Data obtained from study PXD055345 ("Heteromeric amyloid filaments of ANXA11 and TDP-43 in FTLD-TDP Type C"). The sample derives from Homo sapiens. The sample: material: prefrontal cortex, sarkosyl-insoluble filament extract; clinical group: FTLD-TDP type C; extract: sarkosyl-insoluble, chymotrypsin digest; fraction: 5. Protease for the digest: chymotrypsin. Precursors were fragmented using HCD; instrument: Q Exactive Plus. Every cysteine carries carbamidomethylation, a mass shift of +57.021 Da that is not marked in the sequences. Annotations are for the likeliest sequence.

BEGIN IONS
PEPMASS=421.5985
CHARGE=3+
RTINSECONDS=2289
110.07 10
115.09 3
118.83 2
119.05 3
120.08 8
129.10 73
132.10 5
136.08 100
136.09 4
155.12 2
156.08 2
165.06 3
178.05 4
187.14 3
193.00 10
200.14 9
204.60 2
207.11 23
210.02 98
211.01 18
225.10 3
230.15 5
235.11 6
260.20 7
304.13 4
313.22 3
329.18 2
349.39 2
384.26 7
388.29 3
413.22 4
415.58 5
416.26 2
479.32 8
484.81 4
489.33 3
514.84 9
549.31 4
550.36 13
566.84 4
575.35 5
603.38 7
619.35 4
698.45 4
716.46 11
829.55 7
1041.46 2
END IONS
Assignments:
- y1 +L, 132.10
- y2 +K, 260.20
- y3 +K, 388.29
- y4 +T, 489.33
- y5 +N, 603.38
- y6 +I, 716.46
- y7 +I, 829.55
- y8++ +K, 479.32
- y9++ +A, 514.84
- y10++ +A, 550.36
- b2 +YA, 235.11
- y6-H2O, 698.45
- a2, 207.11
- int. AKI, 313.22
- int. INT, 329.18
- int. AAKI, 384.26
- Imm-Y, 136.08
Potential peptides:
1) YAAKIINTKKL [near certain]
PTMs: none
Elemental formula: C59H103N15O15
Theoretical neutral mass: 1261.7758 Da
Mass error: -1.7 ppm
Bond coverage: 10 of 10
Precursor neutral mass: 1261.774 Da
Specificity: one end was not made by the enzyme